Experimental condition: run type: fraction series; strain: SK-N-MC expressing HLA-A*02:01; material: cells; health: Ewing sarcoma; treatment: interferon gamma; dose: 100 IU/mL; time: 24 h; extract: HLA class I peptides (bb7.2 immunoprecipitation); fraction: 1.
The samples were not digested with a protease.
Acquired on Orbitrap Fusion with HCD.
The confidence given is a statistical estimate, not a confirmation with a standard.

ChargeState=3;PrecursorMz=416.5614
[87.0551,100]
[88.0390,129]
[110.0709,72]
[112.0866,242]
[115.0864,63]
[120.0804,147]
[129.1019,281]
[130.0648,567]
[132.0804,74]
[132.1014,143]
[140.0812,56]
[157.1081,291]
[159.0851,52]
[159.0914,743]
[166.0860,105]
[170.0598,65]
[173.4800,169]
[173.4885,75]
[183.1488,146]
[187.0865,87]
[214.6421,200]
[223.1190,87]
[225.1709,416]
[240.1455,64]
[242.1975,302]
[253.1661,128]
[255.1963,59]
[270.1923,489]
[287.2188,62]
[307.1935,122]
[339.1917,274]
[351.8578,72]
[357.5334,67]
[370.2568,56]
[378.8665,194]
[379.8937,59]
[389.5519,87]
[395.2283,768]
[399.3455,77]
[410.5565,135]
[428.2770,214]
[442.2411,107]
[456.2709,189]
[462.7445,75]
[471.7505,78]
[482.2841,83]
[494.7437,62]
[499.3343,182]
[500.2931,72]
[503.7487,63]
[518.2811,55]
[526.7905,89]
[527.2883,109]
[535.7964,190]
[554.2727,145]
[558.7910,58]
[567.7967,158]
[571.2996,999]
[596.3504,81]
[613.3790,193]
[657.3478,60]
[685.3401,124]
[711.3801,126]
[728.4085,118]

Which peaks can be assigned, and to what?
87.0551: imm. N
88.0390: imm. D
112.0866: imm. R-NH3
132.1014: y(1)
159.0914: imm. W
242.1975: a(2)
253.1661: b(2)-NH3
270.1923: b(2)
307.1935: y(5)-CH4SO^2
339.1917: y(5)^2
395.2283: prec-CH4SO^3
410.5565: prec-H2O^3
428.2770: a(3)
456.2709: b(3)
494.7437: b(7)^2
499.3343: y(4)-CH4SO
554.2727: b(4)-NH3
558.7910: b(8)^2
571.2996: b(4)
613.3790: y(5)-CH4SO
657.3478: a(5)
685.3401: b(5)
728.4085: y(6)-CH4SO

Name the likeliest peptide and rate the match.
RLWDNM(ox)RKL
Confidence: near certain

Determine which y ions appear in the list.
y1 and y5.

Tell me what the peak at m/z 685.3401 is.
What appears at m/z 685.3401 is b(5), namely the first 5 residues (RLWDN), charge 1+.